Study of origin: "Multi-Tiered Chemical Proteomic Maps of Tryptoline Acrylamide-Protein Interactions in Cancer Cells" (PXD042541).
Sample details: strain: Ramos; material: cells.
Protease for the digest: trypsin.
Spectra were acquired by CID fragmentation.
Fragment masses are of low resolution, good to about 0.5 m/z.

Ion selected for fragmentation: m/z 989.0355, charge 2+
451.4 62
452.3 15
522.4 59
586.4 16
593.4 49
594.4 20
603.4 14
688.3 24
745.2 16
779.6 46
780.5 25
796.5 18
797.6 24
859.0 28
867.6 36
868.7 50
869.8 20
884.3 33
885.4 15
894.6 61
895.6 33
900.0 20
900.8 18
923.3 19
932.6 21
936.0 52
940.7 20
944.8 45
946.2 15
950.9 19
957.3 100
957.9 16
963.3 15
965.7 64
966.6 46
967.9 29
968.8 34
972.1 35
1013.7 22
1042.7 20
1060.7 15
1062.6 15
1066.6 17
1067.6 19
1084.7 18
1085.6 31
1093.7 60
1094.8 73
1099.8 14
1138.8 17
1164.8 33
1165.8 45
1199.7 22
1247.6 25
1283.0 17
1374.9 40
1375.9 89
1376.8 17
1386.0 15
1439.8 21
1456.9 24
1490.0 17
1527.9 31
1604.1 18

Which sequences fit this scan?
NFINNPLAQADWAAK[+304.2071]
Chance of being right: 99%
Runners-up: none

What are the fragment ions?
* 451.4 = y1
* 522.4 = y2
* 593.4 = y3
* 779.6 = y4
* 894.6 = y5
* 965.7 = y6
* 1093.7 = y7
* 1164.8 = y8
* 1374.9 = y10
* 688.3 = y10^2
* 745.2 = y11^2
* 603.4 = b5
* 586.4 = b5-NH3
* 796.5 = b7-NH3
* 867.6 = b8-NH3
* 1066.6 = b10-NH3
* 452.3 = y1 isotope
* 594.4 = y3 isotope
* 780.5 = y4 isotope
* 895.6 = y5 isotope
* 966.6 = y6 isotope

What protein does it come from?
Myosin-9 (MYH9, P35579), residues 15 to 29.

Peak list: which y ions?
y1, y2, y3, y4, y5, y6, y7, y8, y10 and y11.

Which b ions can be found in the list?
b5.

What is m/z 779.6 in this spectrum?
It is y4 at m/z 779.6: the last 4 residues (WAAK), charge 1+.